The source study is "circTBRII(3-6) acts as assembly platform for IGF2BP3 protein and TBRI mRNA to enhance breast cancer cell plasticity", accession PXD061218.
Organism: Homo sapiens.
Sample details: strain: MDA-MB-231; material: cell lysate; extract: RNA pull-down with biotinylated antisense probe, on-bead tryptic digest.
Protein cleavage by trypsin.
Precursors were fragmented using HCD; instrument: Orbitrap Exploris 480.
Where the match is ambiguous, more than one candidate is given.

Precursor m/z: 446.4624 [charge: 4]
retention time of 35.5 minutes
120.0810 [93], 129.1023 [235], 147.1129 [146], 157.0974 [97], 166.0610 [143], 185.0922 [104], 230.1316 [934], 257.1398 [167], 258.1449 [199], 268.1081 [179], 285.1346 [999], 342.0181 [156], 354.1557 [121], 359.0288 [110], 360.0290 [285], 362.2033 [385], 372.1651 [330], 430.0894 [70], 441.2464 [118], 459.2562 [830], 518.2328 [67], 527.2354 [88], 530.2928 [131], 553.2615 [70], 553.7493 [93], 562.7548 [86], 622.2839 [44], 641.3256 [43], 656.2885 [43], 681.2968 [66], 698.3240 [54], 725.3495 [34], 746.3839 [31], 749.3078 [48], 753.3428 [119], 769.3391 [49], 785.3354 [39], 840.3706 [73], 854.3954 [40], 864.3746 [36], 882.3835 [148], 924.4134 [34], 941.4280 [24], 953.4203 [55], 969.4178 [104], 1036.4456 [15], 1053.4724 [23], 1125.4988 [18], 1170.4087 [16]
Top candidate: FHSPPDKDEAEAPSQK - high
Modified residues: none
Molecular formula: C77H115N21O28
Calculated mass: 1781.8220 Da
Precursor mass error: -0.9 ppm
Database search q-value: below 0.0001
Neutral mass: 1781.820 Da
Residues whose order the peaks leave open: F1-H2, P4-D6, K7-D8, S14-Q15
Peak labels: b2 at 285.1346 | y4^2 at 230.1316 | y4 at 459.2562 | y3 at 362.2033 | b3 at 372.1651 | y1-H2O at 129.1023 | y2-NH3 at 258.1449 | a2 at 257.1398 | y1 at 147.1129 | y5 at 530.2928 | b3-H2O at 354.1557 | y4-H2O at 441.2464 | SP internal at 185.0922 | SP-CO internal at 157.0974 | b10-H2O^2 at 553.7493 | immonium F at 120.0810 | b9^2 at 527.2354 | b10^2 at 562.7548 | PPDKD internal at 553.2615 | b9-H2O^2 at 518.2328 | b6 at 681.2968 | y6-H2O at 641.3256 | PDKDEA internal at 656.2885 | b8 at 924.4134 | b9 at 1053.4724 | b9-NH3 at 1036.4456